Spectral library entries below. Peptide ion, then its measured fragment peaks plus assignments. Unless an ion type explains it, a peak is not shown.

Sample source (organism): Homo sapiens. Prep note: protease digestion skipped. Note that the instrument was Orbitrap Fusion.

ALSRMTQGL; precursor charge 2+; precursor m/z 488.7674
84.044 4 imm(Q-NH3)
86.097 36 imm(L/I)
101.071 3 imm(Q)
132.102 10 y1
157.134 21 a2
171.113 2 y2-H2O
173.129 3 int. LS-CO
185.129 8 b2
189.124 12 y2
201.124 2 int. LS
299.172 1 y3-H2O
300.156 1 y3-NH3
317.183 1 y3
394.709 2 b7++
428.262 4 b4
480.256 5 p-NH3++
559.302 3 b5
632.356 4 a6
642.338 2 b6-H2O
660.350 8 b6
705.373 2 y6
760.413 7 a7
770.396 2 b7-H2O
774.396 1 y7-H2O
775.378 12 y7-NH3
788.408 31 b7
792.403 39 y7
817.434 2 a8
827.416 4 b8-H2O
845.430 22 b8
888.458 1 y8-NH3
905.489 2 y8
976.526 100 p
Confidence: 0.99

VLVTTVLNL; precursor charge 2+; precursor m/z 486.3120
86.095 100 imm(L/I)
87.055 9 imm(N)
132.102 25 y1
173.129 7 int. VT-CO
183.113 6 int. VT-H2O
185.165 41 a2
201.123 7 int. VT
213.160 44 b2
228.134 13 y2-H2O
229.119 16 y2-NH3
246.145 27 y2
284.160 19 int. VTT-H2O
302.171 6 int. VTT
312.229 14 b3
342.202 9 y3-NH3
359.229 10 y3
395.266 5 b4-H2O
401.239 3 int. VTTV
413.277 7 b4
415.255 5 int. LVTT
458.295 4 y4
477.307 4 p-H2O++
496.313 25 b5-H2O
514.324 16 b5
559.341 3 y5
595.383 23 b6-H2O
613.392 30 b6
660.394 6 y6
708.464 10 b7-H2O
726.475 22 b7
742.439 3 y7-NH3
759.461 23 y7
823.499 5 b8-NH3
840.518 16 b8
Confidence: 0.99